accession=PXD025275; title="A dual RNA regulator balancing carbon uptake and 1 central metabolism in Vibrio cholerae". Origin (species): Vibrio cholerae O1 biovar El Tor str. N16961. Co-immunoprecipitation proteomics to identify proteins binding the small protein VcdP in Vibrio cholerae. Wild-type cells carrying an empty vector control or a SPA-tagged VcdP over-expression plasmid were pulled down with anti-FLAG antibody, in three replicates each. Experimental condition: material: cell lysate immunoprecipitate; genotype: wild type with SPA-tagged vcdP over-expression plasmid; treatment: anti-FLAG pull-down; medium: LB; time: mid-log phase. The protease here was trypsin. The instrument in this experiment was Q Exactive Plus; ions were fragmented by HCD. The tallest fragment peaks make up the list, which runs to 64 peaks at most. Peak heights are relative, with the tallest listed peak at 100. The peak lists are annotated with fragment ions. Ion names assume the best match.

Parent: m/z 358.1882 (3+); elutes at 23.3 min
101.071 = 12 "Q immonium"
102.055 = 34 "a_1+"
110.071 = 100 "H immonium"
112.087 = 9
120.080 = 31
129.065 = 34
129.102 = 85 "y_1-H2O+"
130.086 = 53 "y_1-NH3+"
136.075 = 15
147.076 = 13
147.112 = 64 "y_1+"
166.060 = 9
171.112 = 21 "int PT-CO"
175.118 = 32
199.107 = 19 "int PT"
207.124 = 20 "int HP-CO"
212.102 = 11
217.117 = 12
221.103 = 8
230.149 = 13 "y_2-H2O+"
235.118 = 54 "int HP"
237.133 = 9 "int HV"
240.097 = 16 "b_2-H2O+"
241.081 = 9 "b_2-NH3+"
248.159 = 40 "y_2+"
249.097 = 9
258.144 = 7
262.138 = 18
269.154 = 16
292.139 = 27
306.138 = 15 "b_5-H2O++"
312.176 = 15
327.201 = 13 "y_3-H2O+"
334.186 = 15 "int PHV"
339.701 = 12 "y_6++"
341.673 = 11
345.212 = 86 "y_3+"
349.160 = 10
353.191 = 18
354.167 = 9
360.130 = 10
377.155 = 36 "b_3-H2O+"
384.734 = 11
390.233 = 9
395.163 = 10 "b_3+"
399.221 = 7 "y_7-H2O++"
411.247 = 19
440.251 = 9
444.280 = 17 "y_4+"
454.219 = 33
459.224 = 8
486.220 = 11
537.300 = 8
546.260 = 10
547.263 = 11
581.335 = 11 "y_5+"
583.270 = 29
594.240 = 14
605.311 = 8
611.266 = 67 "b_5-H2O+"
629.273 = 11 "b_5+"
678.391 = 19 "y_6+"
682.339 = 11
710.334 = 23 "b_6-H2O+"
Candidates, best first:
1. EQHPHVPTK: 0.99
Modified residues: none; Formula: C47H73N15O14; Monoisotopic mass: 1071.5461 Da; Intensity explained: 63%; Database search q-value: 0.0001; Protein's organism: Vibrio cholerae